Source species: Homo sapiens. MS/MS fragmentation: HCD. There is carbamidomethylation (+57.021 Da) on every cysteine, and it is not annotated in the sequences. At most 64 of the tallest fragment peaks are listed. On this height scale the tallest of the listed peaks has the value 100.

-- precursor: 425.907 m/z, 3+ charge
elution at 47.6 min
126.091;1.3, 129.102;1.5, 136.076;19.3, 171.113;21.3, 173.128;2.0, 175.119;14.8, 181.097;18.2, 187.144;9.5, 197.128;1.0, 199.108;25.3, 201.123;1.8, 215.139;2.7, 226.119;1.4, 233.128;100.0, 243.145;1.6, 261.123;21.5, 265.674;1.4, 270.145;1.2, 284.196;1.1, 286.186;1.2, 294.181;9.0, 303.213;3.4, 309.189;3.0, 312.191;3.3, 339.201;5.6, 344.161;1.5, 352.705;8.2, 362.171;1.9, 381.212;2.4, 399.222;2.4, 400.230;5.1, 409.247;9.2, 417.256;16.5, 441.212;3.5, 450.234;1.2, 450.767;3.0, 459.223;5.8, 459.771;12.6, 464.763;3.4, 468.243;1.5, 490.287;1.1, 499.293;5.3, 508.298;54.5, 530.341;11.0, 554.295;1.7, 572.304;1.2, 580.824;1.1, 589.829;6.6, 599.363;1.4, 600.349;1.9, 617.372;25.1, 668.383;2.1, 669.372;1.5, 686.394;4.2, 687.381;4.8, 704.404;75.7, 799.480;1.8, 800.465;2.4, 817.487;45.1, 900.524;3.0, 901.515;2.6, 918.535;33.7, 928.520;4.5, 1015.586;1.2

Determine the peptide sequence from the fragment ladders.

For the precursor at m/z 425.907 in charge state 3+, the neutral mass is 1274.699 Da.

y ions read from the C-terminal end; the starting point is water plus a proton (19.018):
y1 175.119: +156.101 = R
y2 303.213: +128.094 = K
y3 417.256: +114.043 = N
y4 530.341: +113.085 = L/I
y5 617.372: +87.031 = S
y6 704.404: +87.032 = S
y7 817.487: +113.083 = L/I
y8 918.535: +101.048 = T
y9 1015.586: +97.051 = P
Step from the last y ion to MH+: 260.12 = a gap that may be L/I + M(+15.99), or P + Y (this step gives no order)

b series, N-terminal end first, starting from the mass of a proton (1.007):
b2 261.123: +260.116 = a gap that may be L/I + M(+15.99), or P + Y (this step gives no order)
b4 459.223: +198.100 = a gap that may be P + T (this step gives no order)
b5 572.304: +113.081 = L/I

Reading, N- to C-terminus: (260.116 Da)PTLSSLNKR (unresolved stretches are given as masses). Mass does not tell L from I, so L stands for either.

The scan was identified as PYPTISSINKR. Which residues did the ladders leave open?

PY accounts for the 260.116 gap (calc. 260.116).
The peptide's calculated mass is 1274.698 Da.

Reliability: confident, 99%
Marked peaks: Y immonium = 136.08, int(PT-CO) = 171.11, int(IS-CO) = 173.13, y1 = 175.12, int(PT-H2O) = 181.10, int(TI-CO) = 187.14, int(TI-H2O) = 197.13, int(PT) = 199.11, int(IS) = 201.12, int(TI) = 215.14, a2 = 233.13, int(NK) = 243.15, b2 = 261.12, y4++ = 265.67, y2-NH3 = 286.19, int(PTI-H2O) = 294.18, y2 = 303.21, y5++ = 309.19, int(PTI) = 312.19, y9+++ = 339.20, int(YPT-H2O) = 344.16, y6++ = 352.71, int(YPT) = 362.17, int(PTIS) = 399.22, y3-NH3 = 400.23, y7++ = 409.25, y3 = 417.26, b4-H2O = 441.21, y8-H2O++ = 450.77, b4 = 459.22, y8++ = 459.77, y9-H2O++ = 499.29, y9++ = 508.30, y4 = 530.34, b5-H2O = 554.30, b5 = 572.30, y10-H2O++ = 580.82, y10++ = 589.83, y5-H2O = 599.36, y5-NH3 = 600.35, y5 = 617.37, y6-H2O = 686.39, y6-NH3 = 687.38, y6 = 704.40, y7-H2O = 799.48, y7-NH3 = 800.47, y7 = 817.49, y8-H2O = 900.52, y8-NH3 = 901.52, y8 = 918.54, y9 = 1015.59